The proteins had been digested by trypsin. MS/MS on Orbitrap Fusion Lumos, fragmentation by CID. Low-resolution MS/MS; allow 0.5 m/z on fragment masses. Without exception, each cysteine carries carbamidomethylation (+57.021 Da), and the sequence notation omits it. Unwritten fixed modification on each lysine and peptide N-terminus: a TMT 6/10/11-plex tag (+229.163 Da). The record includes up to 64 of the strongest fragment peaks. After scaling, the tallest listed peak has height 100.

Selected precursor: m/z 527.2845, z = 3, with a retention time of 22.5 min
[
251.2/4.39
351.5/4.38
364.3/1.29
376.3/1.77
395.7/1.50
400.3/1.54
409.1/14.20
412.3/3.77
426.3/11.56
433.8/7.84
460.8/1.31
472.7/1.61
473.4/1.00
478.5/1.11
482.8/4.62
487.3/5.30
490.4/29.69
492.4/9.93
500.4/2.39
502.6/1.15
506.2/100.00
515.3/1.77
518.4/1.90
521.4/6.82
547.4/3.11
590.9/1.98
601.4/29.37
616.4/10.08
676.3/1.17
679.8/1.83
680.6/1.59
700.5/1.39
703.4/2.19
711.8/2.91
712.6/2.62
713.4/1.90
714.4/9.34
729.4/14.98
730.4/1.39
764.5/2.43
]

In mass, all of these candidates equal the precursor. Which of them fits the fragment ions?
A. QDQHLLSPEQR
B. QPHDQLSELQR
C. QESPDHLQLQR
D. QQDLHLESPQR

(D)

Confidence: 0.99
Peak identities:
| m/z | ion |
|---|---|
| 426.3 | b5++ |
| 433.8 | y7++ |
| 482.8 | b6++ |
| 487.3 | y4+ |
| 490.4 | y8++ |
| 521.4 | precursor-H2O+++ |
| 547.4 | b7++ |
| 601.4 | b3+ |
| 616.4 | y5+ |
| 703.4 | b10++ |
| 714.4 | b4+ |
| 729.4 | y6+ |
| 730.4 | y6+ iso1 |